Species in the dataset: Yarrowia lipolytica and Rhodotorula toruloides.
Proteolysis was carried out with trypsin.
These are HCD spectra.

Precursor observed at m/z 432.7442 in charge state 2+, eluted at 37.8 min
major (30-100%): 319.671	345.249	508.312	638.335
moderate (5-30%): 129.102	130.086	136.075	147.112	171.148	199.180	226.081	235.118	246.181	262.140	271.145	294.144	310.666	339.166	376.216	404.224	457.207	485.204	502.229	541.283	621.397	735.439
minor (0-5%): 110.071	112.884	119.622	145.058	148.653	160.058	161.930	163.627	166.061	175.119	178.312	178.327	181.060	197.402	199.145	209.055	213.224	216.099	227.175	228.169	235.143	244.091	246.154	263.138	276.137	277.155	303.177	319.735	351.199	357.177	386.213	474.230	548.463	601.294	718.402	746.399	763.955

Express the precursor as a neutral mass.
Take the m/z, subtract 1.00728, multiply what remains by 2, and you get 863.474 Da.

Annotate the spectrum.
129.102 y1-H2O, 130.086 y1-NH3, 136.075 Imm-Y, 147.112 y1, 216.099 a2, 226.081 b2-H2O, 228.169 y2-H2O, 244.091 b2, 246.181 y2, 339.166 b3-H2O, 345.249 y3, 357.177 b3, 502.229 b4-H2O, 508.312 y4, 601.294 b5-H2O, 621.397 y5, 735.439 y6

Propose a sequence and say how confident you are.
ENLYVVK
Certainty: 99%
Other candidates: none

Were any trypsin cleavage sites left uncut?
None.